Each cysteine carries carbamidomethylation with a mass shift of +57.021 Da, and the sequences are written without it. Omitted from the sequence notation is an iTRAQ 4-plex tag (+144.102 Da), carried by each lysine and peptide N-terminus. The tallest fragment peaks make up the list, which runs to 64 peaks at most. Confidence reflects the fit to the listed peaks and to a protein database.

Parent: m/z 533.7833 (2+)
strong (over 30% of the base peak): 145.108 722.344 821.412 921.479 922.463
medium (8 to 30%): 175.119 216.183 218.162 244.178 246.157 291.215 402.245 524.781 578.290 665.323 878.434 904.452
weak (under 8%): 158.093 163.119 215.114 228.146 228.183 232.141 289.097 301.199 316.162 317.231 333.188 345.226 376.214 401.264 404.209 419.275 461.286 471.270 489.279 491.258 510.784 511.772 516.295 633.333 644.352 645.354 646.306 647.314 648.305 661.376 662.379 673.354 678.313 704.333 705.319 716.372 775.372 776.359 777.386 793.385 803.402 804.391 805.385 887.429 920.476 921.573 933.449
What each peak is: 145.108 -> cleaved tag, 158.093 -> y1-NH3+, 175.119 -> y1+, 215.114 -> y2-NH3+, 218.162 -> a1+, 232.141 -> y2+, 246.157 -> b1+, 316.162 -> y3-NH3+, 317.231 -> a2+, 333.188 -> y3+, 345.226 -> b2+, 402.245 -> b3+, 461.286 -> a4+, 471.270 -> b4-H2O+, 489.279 -> b4+, 491.258 -> y5+, 524.781 -> precursor-H2O++, 578.290 -> y6+, 633.333 -> b6+, 647.314 -> y7-H2O+, 665.323 -> y7+, 704.333 -> y8-H2O+, 705.319 -> y8-NH3+, 716.372 -> b7-H2O+, 722.344 -> y8+, 803.402 -> y9-H2O+, 804.391 -> y9-NH3+, 821.412 -> y9+
Plausible peptides:
  TVGSSGTTGR (prob. 99%)
Modified residues: only the fixed ones | Molecular formula: C39[13C]3H75N14[15N]O17 | Share of listed intensity explained: 50% | Source protein: Protein MENT (Ment, Q569E4) | Species: Mus musculus | Neutral mass: 1065.552 Da

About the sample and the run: Taxon: Mus musculus. Recorded for this sample: material: sperm; itraq mix: Cmtm4 knockout and wild type. Enzymatic digestion was performed using trypsin. For these measurements the instrument was Q Exactive.